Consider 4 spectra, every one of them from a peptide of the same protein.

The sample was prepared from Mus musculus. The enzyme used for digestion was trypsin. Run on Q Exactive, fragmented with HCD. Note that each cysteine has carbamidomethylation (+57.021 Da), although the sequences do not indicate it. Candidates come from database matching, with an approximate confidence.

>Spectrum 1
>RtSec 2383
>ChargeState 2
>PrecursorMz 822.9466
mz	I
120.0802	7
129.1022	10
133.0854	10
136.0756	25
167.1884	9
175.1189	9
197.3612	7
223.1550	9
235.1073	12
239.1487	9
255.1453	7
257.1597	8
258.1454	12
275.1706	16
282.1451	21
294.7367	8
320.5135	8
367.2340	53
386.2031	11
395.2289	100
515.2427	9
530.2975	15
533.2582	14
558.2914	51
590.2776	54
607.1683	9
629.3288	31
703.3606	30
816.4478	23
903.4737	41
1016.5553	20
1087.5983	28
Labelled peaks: 129.1022 (y1-H2O), 136.0756 (Y immonium), 235.1073 (YA internal), 257.1597 (y2-H2O), 258.1454 (y2-NH3), 275.1706 (y2), 282.1451 (b3), 367.2340 (a4), 386.2031 (y3-H2O), 395.2289 (b4), 515.2427 (y4-H2O), 530.2975 (a5), 533.2582 (y4), 558.2914 (b5), 590.2776 (y5), 629.3288 (b6), 703.3606 (y6), 816.4478 (y7), 903.4737 (y8), 1016.5553 (y9), 1087.5983 (y10)
Leading candidate: (pyro)-QVALYALSLLGEEQK, probability 0.99

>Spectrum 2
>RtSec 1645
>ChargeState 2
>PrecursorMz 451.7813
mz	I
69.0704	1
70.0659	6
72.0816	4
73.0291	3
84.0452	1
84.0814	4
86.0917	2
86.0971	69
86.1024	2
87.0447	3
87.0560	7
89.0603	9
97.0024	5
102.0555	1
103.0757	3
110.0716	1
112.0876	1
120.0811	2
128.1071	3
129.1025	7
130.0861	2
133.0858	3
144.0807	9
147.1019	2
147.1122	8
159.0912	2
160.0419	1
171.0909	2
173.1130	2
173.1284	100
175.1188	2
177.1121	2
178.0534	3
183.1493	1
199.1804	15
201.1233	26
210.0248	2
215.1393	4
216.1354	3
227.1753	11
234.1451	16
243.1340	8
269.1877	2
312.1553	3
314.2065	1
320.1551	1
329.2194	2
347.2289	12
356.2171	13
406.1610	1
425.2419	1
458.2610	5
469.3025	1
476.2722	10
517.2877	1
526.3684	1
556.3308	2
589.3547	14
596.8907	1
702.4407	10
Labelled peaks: 84.0452 (E-H2O immonium), 84.0814 (K-NH3 immonium), 86.0971 (L/I immonium), 102.0555 (E immonium), 129.1025 (y1-H2O), 130.0861 (y1-NH3), 147.1122 (y1), 173.1284 (a2), 199.1804 (LI-CO internal), 201.1233 (b2), 215.1393 (IE-CO internal), 216.1354 (y2-H2O), 227.1753 (LI internal), 234.1451 (y2), 243.1340 (IE internal), 314.2065 (b3), 329.2194 (y3-H2O), 347.2289 (y3), 356.2171 (IIE internal), 458.2610 (y4-H2O), 469.3025 (LIIE internal), 476.2722 (y4), 556.3308 (b5), 589.3547 (y5), 702.4407 (y6)
Leading candidate: SLIIELSK, probability 0.99

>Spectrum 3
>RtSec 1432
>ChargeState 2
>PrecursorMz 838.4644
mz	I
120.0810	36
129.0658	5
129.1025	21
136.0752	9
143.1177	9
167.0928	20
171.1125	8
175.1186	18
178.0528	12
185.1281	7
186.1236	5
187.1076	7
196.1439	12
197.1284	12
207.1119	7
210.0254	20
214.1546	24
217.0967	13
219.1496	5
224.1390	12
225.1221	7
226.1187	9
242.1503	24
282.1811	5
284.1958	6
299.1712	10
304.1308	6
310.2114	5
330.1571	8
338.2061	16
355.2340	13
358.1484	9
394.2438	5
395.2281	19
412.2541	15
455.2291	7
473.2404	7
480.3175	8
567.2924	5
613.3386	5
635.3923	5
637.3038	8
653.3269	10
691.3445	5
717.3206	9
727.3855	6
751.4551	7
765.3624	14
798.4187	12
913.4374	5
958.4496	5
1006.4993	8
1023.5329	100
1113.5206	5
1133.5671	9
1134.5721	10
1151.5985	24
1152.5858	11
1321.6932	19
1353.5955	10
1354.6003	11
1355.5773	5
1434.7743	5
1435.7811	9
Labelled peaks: 143.1177 (LG-CO internal), 171.1125 (LG internal), 175.1186 (y1), 214.1546 (a2), 224.1390 (b2-H2O), 225.1221 (b2-NH3), 226.1187 (QP internal), 242.1503 (b2), 284.1958 (LLG internal), 299.1712 (GIQ internal), 338.2061 (b3-NH3), 355.2340 (b3), 394.2438 (b4-H2O), 395.2281 (b4-NH3), 412.2541 (b4), 455.2291 (y8-NH3++), 567.2924 (y10-H2O++), 613.3386 (y5), 635.3923 (b6-H2O), 727.3855 (y6), 798.4187 (y7), 1006.4993 (y9-NH3), 1023.5329 (y9), 1133.5671 (y10-H2O), 1134.5721 (y10-NH3), 1151.5985 (y10), 1321.6932 (y12), 1434.7743 (y13)
Leading candidate: QLLGIQPQANTSLHR, probability 0.99

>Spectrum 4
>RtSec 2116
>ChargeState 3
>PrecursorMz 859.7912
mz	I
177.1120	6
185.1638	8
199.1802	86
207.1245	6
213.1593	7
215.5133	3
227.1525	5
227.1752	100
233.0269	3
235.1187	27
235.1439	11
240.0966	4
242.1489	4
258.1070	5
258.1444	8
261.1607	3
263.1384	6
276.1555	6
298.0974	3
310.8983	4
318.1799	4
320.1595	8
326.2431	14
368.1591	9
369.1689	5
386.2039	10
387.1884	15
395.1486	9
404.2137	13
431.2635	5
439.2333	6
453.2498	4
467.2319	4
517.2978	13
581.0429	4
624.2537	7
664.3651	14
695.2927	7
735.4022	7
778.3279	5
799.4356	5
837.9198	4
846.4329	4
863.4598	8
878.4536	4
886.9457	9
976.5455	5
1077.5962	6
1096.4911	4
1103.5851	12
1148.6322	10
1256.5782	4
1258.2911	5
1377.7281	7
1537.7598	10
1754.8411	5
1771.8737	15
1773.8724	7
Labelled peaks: 185.1638 (LV-CO internal), 199.1802 (a2), 207.1245 (PH-CO internal), 213.1593 (LV internal), 227.1752 (b2), 235.1187 (PH internal), 235.1439 (VY-CO internal), 240.0966 (QE-H2O internal), 242.1489 (LQ internal), 258.1070 (QE internal), 258.1444 (y2-H2O), 261.1607 (FI internal), 263.1384 (VY internal), 276.1555 (y2), 298.0974 (HC internal), 318.1799 (GFI internal), 320.1595 (VYG internal), 326.2431 (b3), 368.1591 (YGF internal), 386.2039 (y3-H2O), 387.1884 (y3-NH3), 395.1486 (PHC internal), 404.2137 (y3), 467.2319 (VYGF internal), 517.2978 (y4), 624.2537 (PHCTQ internal), 664.3651 (y5), 695.2927 (PHCTQA internal), 735.4022 (y6), 837.9198 (y14++), 846.4329 (y7-NH3), 863.4598 (y7), 976.5455 (y8), 1077.5962 (y9), 1148.6322 (y10), 1377.7281 (y12), 1537.7598 (y13), 1754.8411 (y15-NH3), 1771.8737 (y15)
Leading candidate: LLVYGFIPHCTQATLQAFIQEK, probability 0.99

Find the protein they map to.
Protein mono-ADP-ribosyltransferase PARP4 (Parp4, E9PYK3).